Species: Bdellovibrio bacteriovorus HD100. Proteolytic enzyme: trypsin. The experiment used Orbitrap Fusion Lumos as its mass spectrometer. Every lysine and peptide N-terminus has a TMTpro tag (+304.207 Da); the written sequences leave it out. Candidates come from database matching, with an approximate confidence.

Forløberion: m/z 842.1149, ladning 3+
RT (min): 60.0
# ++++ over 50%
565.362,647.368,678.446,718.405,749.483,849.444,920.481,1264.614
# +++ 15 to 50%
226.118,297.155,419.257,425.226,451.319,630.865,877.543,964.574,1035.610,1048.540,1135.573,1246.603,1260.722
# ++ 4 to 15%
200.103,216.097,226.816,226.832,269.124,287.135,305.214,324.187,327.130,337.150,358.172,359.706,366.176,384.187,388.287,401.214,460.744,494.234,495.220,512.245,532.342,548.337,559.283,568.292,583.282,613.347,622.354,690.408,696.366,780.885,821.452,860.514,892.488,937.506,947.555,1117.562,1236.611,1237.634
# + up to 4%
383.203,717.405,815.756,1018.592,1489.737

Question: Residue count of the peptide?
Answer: 18 residues long.

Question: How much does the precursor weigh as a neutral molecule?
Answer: 2523.323 Da, found by subtracting 1.00728 from the m/z and multiplying the difference by 3.

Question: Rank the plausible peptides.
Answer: NIDAMAQSEPQASQAINK
Certainty: 0.99
Next best: -

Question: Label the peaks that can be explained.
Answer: 565.362 [y2]; 718.405 [b4]; 849.444 [b5]; 678.446 [y3]; 1264.614 [b9]; 920.481 [b6]; 749.483 [y4]; 647.368 [b3]; 226.118 [internal PQ]; 451.319 [y1]; 297.155 [internal PQA]; 1048.540 [b7]; 964.574 [y6]; 630.865 [y9^2+]; 1260.722 [y9]; 1246.603 [b9-H2O]; 1035.610 [y7]; 877.543 [y5]; 1135.573 [b8]; 419.257 [b1]; 532.342 [b2]; 512.245 [internal PQASQ]; 583.282 [internal PQASQA]; 384.187 [internal PQAS]; 269.124 [internal AQS-H2O]; 305.214 [whole tag]; 287.135 [internal AQS]; 1117.562 [b8-H2O]; 821.452 [a5]; 548.337 [y2-NH3]; 860.514 [y5-NH3]; 200.103 [internal AQ]; 622.354 [y9-NH3^2+]; 216.097 [internal QS]; 358.172 [internal ASQA]; 947.555 [y6-NH3]; 892.488 [a6]; 690.408 [a4]; 1018.592 [y7-NH3]; 1489.737 [b11]

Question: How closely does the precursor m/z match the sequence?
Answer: By calculation the m/z is 842.1156, which means an error of -0.8 ppm.